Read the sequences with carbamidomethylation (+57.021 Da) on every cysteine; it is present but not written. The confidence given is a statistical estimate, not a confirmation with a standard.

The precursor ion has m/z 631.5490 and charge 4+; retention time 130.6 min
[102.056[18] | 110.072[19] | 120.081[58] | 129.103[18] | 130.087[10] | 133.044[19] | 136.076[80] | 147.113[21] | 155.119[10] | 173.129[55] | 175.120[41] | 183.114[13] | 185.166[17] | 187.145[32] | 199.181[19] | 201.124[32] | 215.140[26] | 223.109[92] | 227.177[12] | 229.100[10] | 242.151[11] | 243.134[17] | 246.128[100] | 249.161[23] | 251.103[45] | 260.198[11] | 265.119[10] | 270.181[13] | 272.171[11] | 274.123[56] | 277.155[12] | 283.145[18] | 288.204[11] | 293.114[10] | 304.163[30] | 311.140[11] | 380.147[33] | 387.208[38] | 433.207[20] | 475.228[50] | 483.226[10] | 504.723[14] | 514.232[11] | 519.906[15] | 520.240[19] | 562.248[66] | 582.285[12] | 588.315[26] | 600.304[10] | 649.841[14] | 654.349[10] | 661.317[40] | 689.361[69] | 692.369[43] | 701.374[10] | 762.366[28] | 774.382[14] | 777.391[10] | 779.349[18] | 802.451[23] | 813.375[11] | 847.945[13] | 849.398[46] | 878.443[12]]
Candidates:
  CLIYPAHDYHGFTVSTVEEER (good, 90%)
Molecular formula: C112H163N29O36S; Calculated mass: 2522.1536 Da; Bond coverage: 9 of 20; Protein match: Persulfide dioxygenase ETHE1, mitochondrial (ETHE1, O95571); Protein positions: 189-209
Annotation: y1 +R = 175.120, y2 +E = 304.163, y3 +E = 433.207, y4 +E = 562.248, y5 +V = 661.317, y6 +T = 762.366, y7 +S = 849.398, b2 +CL = 274.123, b3 +I = 387.208, b13-H2O^2 = 779.349, a1 = 133.044, a2 = 246.128, immonium E = 102.056, immonium H = 110.072, immonium F = 120.081, immonium Y = 136.076

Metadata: The sample material stems from Homo sapiens. Sample details: material: colorectal tissue, microdissected cells (FFPE); clinical group: cancer. Fragmentation by HCD.